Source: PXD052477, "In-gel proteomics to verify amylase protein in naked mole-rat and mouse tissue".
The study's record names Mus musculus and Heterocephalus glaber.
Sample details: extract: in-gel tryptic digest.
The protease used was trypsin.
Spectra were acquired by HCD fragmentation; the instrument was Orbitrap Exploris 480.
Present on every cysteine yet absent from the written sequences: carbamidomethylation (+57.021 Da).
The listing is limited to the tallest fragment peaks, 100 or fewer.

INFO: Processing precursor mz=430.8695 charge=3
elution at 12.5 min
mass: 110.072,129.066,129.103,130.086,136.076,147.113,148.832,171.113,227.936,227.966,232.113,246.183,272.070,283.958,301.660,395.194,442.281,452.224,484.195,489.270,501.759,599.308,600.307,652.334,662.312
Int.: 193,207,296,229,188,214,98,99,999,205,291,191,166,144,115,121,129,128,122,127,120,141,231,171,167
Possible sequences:
1. QCVNHYNEVK, 0.99
Modified residues: only the fixed ones | Monoisotopic mass: 1289.5823 Da | Matched intensity: 44% | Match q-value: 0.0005 | Source protein: NADH dehydrogenase [ubiquinone] 1 alpha subcomplex subunit 10, mitochondrial (NDUFA10, A0A0P6JYA0) | Residues: 182-191 | Species: Heterocephalus glaber | Order taken from the database: Q1-C2, N7-E8
Labelled peaks:
147.113: y1
246.183: y2
489.270: y4
652.334: y5
395.194: y6²⁺
452.224: y7²⁺
501.759: y8²⁺
129.103: y1-H2O
130.086: y1-NH3
272.070: b2-NH3
484.195: b4-H2O
110.072: immonium H
136.076: immonium Y